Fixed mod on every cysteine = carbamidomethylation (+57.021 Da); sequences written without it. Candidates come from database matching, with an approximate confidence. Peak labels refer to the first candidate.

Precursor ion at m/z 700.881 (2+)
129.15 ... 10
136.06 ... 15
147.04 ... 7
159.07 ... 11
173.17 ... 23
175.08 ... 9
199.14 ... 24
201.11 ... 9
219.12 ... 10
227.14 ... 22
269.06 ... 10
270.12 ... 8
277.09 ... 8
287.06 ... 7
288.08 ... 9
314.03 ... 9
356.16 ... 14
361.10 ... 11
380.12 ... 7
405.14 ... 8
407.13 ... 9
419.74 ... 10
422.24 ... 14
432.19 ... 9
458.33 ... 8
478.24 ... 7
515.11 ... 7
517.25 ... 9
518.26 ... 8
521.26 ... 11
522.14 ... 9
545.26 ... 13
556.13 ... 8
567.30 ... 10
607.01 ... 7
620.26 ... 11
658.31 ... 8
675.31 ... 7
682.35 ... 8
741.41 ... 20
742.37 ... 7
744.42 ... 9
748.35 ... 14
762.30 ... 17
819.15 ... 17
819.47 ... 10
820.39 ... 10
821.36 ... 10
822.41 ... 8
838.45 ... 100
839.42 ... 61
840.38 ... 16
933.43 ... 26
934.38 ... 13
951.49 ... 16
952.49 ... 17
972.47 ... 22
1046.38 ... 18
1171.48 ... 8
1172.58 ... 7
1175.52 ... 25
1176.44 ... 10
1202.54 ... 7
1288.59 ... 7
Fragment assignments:
175.08: y(1)
458.33: y(4)
741.41: y(7)
838.45: y(8)
419.74: y(8)²⁺
951.49: y(9)
1171.48: y(11)
159.07: b(2)
287.06: b(4)
269.06: b(4)-H2O
432.19: b(5)-H2O
545.26: b(6)-H2O
422.24: a(5)
136.06: immonium Y
742.37: y(7) 13C
839.42: y(8) 13C
1172.58: y(11) 13C
Match: SAAGYLPPGELAVR
Match confidence: 99%
Next best: n/a
Mods: none
Molecular formula: C63H101N17O19
Theoretical neutral mass: 1399.7460 Da
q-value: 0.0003
Precursor neutral mass: 1399.747 Da
Order not fixed by the main ion series: S1-A2, P8-E10, L11-V13

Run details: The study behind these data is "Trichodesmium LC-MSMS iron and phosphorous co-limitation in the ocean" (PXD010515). Material from Trichodesmium erythraeum IMS101 was analysed. The sample: strain: IMS101. Enzyme: trypsin. Instrument: Orbitrap Fusion. The fragment scans are low resolution (about ±0.5 m/z).